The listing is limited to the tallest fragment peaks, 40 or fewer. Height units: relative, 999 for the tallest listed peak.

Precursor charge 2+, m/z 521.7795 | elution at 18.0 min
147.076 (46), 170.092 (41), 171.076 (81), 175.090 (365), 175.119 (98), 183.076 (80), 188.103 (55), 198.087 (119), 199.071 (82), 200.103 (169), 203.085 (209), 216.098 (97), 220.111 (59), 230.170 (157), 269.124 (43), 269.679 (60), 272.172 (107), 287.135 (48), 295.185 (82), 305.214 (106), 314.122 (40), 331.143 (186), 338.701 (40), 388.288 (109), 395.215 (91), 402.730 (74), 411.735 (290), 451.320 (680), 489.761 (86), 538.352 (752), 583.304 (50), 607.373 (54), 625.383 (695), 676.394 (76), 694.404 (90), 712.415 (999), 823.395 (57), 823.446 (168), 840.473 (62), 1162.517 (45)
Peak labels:
mz,ion
451.320,y1+ +K(+304.21)
538.352,y2+ +S
625.383,y3+ +S
712.415,y4+ +S
840.473,y5+ +Q
203.085,b2+ +MA
331.143,b3+ +Q
607.373,y3-H2O+
694.404,y4-H2O+
823.446,y5-NH3+
411.735,y5-H2O++
175.090,a2+
188.103,int. QS-CO
198.087,int. QS-H2O
200.103,int. AQ
216.098,int. QS
269.124,int. AQS-H2O
287.135,int. AQS
305.214,tag ion
Sequence: MAQSSSK(+304.21) 0.99
Modifications: a TMTpro tag on K7 | Calculated monoisotopic mass: 1041.5449 Da | Precursor error: -0.5 ppm | Share of listed intensity explained: 77% | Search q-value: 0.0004 | Order not fixed by the main ion series: M1-A2

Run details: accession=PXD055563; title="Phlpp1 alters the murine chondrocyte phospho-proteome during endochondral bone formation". organism=Mus musculus. Experimental condition: material: chondrocytes; extract: total protein (unenriched); fraction: 05. Digestion enzyme: trypsin. MS used: Orbitrap Fusion Lumos.